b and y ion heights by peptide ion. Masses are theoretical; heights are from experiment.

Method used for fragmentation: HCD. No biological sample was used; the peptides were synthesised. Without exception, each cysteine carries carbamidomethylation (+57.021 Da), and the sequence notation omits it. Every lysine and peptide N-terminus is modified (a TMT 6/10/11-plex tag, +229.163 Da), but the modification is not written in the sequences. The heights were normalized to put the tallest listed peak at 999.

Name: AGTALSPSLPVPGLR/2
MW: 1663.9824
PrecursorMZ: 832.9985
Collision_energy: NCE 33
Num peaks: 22
175.12 519 y_1
301.21 490 b_1
358.23 230 b_2
442.28 599 y_4
459.28 450 b_3
530.31 729 b_4
541.35 30 y_5
638.40 440 y_6
643.40 819 b_5
730.43 999 b_6
751.48 100 y_7
838.51 50 y_8
914.51 230 b_8
935.57 759 y_9
1022.60 569 y_10
1027.60 450 b_9
1135.68 280 y_11
1206.72 210 y_12
1223.72 310 b_11
1307.77 80 y_13
1364.79 270 y_14
1490.88 60 b_14

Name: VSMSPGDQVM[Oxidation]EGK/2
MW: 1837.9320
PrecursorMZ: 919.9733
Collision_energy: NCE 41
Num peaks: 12
329.24 749 b_1
376.28 280 y_1
416.27 999 b_2
433.30 659 y_2
547.31 629 b_3
562.34 290 y_3
634.34 619 b_4
709.38 40 y_4
788.42 60 b_6
903.44 539 b_7
1031.50 190 b_8
1130.57 70 b_9

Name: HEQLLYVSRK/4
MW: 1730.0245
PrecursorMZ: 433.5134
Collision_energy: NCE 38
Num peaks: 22
184.12 220 b_1^2
248.64 180 b_2^2
266.69 20 y_2^2
310.21 80 y_3^2
312.67 669 b_3^2
359.74 240 y_4^2
367.23 999 b_1
369.21 110 b_4^2
376.28 220 y_1
425.75 10 b_5^2
441.27 979 y_5^2
496.27 559 b_2
497.82 959 y_6^2
554.36 460 y_7^2
618.39 80 y_8^2
619.41 50 y_3
624.33 320 b_3
682.91 20 y_9^2
718.48 20 y_4
737.41 70 b_4
850.50 10 b_5
881.54 20 y_5

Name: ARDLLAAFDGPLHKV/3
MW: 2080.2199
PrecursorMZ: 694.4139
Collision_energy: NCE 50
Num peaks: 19
286.67 529 b_3^2
301.21 270 b_1
306.71 170 y_3^2
343.21 210 b_4^2
399.76 260 b_5^2
435.27 420 b_6^2
440.28 90 y_6^2
457.31 110 b_2
470.79 170 b_7^2
475.34 999 y_2
572.34 230 b_3
601.84 150 b_9^2
612.40 410 y_3
630.35 100 b_10^2
685.42 120 b_4
798.50 240 b_5
869.54 120 b_6
940.58 100 b_7
1202.67 220 b_9

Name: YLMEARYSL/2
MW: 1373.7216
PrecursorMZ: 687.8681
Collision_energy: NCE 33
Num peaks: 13
132.10 70 y_1
219.13 230 y_2
382.20 70 y_3
393.23 519 b_1
497.27 689 b_6^2
506.32 280 b_2
578.80 100 b_7^2
609.34 999 y_5
637.36 320 b_3
766.40 979 b_4
837.44 160 b_5
869.42 280 y_7
982.50 450 y_8

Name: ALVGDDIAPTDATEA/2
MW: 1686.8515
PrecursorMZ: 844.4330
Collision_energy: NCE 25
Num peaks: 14
219.10 20 y_2
301.21 20 b_1
320.15 40 y_3
513.36 30 b_3
685.41 40 b_5
704.31 260 y_7
775.35 50 y_8
800.44 120 b_6
913.52 250 b_7
984.56 999 b_8
1182.66 30 b_10
1297.68 50 b_11
1368.72 70 b_12
1469.77 30 b_13

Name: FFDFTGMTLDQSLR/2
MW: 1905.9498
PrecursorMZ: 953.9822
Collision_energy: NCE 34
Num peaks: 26
175.12 250 y_1
288.20 40 y_2
375.24 60 y_3
377.24 420 b_1
503.29 999 y_4
524.31 170 b_2
618.32 60 y_5
639.33 889 b_3
731.40 40 y_6
786.40 140 b_4
832.45 60 y_7
887.45 140 b_5
944.47 150 b_6
963.49 40 y_8
1020.51 150 y_9
1075.51 120 b_7
1121.56 140 y_10
1176.56 90 b_8
1268.63 480 y_11
1289.64 50 b_9
1383.66 120 y_12
1404.67 290 b_10
1530.73 160 y_13
1532.73 20 b_11
1619.76 10 b_12
1732.85 20 b_13

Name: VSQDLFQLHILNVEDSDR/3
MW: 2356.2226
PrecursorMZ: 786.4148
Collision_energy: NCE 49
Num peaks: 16
175.12 290 y_1
290.15 20 y_2
329.24 180 b_1
377.18 170 y_3
416.27 90 b_2
492.20 40 y_4
544.33 100 b_3
659.36 999 b_4
772.44 340 b_5
834.36 20 y_7
919.51 120 b_6
947.44 60 y_8
1047.57 90 b_7
1060.53 30 y_9
1160.65 20 b_8
1197.59 20 y_10

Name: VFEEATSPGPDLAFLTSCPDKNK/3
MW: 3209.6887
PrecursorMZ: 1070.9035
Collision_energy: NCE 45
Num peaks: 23
329.24 819 b_1
376.28 200 y_1
424.29 90 y_3^2
476.31 390 b_2
490.32 170 y_2
530.33 40 y_5^2
605.35 679 b_3
610.35 20 y_6^2
653.86 20 y_7^2
704.39 20 y_8^2
734.39 999 b_4
805.43 609 b_5
847.58 230 y_3
906.48 390 b_6
962.60 20 y_4
993.51 240 b_7
1059.66 160 y_5
1147.58 50 b_9
1219.69 30 y_6
1306.72 30 y_7
1359.66 30 b_11
1407.77 30 y_8
1520.85 20 y_9

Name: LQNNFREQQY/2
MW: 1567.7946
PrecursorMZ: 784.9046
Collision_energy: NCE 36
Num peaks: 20
182.08 160 y_1
310.14 80 y_2
343.25 879 b_1
438.20 20 y_3
471.31 629 b_2
501.79 350 b_6^2
566.31 230 b_7^2
585.36 420 b_3
630.34 380 b_8^2
694.37 420 b_9^2
699.40 999 b_4
723.34 180 y_5
846.47 559 b_5
870.41 230 y_6
984.45 270 y_7
1002.57 50 b_6
1098.50 470 y_8
1131.61 140 b_7
1226.55 939 y_9
1259.67 70 b_8

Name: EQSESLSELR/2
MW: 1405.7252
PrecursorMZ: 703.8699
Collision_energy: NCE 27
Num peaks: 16
175.12 360 y_1
288.20 999 y_2
359.21 230 b_1
417.25 20 y_3
487.27 140 b_2
504.28 40 y_4
574.30 50 b_3
617.36 30 y_5
790.38 120 b_5
833.44 40 y_7
903.46 160 b_6
920.47 130 y_8
990.49 120 b_7
1048.53 170 y_9
1119.54 729 b_8
1232.62 200 b_9